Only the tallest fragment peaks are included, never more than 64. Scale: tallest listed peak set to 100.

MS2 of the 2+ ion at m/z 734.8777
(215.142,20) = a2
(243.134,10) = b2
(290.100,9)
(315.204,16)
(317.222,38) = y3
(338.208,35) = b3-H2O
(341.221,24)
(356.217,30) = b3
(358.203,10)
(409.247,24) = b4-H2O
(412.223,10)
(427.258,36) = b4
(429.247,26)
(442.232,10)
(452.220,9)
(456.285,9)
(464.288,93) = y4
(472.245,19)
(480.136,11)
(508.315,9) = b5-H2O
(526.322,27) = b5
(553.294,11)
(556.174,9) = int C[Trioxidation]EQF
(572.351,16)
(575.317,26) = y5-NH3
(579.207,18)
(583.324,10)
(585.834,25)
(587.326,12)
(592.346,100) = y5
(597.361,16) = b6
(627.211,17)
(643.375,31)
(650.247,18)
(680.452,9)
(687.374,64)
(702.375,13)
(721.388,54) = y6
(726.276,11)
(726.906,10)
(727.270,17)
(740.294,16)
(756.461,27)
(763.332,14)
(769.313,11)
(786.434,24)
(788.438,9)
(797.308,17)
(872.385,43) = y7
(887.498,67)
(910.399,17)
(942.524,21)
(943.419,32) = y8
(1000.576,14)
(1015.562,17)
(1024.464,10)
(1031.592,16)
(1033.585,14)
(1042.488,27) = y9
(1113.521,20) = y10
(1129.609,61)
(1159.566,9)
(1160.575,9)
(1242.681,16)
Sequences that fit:
1) ELLAVAC[Trioxidation]EQFLGK: probable
Chemical formula: C64H105N15O22S
Precursor error: +8.8 ppm
Bonds covered: 9 of 12
Protein's organism: Homo sapiens
Order not fixed by the main ion series: E1-L2, L11-K13

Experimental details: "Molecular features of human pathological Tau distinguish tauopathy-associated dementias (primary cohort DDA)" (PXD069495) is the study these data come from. This one is from Homo sapiens. The sample: material: cerebral cortex; clinical group: chronic traumatic encephalopathy; extract: sarkosyl-insoluble fraction. The proteins were cleaved with trypsin. Which instrument? timsTOF Pro.